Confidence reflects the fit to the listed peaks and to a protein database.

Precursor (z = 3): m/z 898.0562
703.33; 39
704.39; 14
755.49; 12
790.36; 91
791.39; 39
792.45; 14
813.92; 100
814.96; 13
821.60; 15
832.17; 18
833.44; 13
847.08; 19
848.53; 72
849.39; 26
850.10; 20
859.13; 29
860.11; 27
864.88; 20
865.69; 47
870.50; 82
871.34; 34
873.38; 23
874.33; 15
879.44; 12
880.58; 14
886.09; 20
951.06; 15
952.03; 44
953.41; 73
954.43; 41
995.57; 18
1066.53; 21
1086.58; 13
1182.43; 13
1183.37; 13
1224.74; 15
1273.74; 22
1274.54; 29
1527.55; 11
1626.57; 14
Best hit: LENEGS(ph)DEDIETDVLYSPQM(ox)ALK
P(correct): 85%
Also possible: none close
Elemental formula: C110H175N26O48PS
Theoretical neutral mass: 2691.1510 Da
Error: -1.6 ppm
Source protein: Protein O-GlcNAcase (Oga, Q9EQQ9)
Organism: Mus musculus
Precursor neutral mass: 2691.147 Da
Order not fixed by the main ion series: L1-I10, E11-D13, P18-L22
Peak annotations: 703.33 -> y(6), 704.39 -> y(6) isotope, 790.36 -> y(7), 791.39 -> y(7) isotope, 813.92 -> b(14)²⁺, 821.60 -> b(15)-H3PO4²⁺, 865.69 -> precursor-H3PO4³⁺, 870.50 -> b(15)²⁺, 952.03 -> b(16)²⁺, 953.41 -> y(8), 954.43 -> y(8) isotope, 995.57 -> b(17)²⁺, 1066.53 -> y(9), 1182.43 -> b(10), 1224.74 -> b(22)-H3PO4²⁺, 1273.74 -> b(22)²⁺, 1527.55 -> b(13), 1626.57 -> b(14)

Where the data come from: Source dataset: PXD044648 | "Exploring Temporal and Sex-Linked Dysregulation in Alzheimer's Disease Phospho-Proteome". The sample was taken from Mus musculus. Sample conditions: material: hippocampus; time: 9 months of age; extract: TiO2-enriched phosphopeptides. The peptides come from proteins digested with trypsin. Instrument: LTQ Orbitrap Elite; fragmentation: CID. MS2 resolution: low (0.5 m/z tolerance).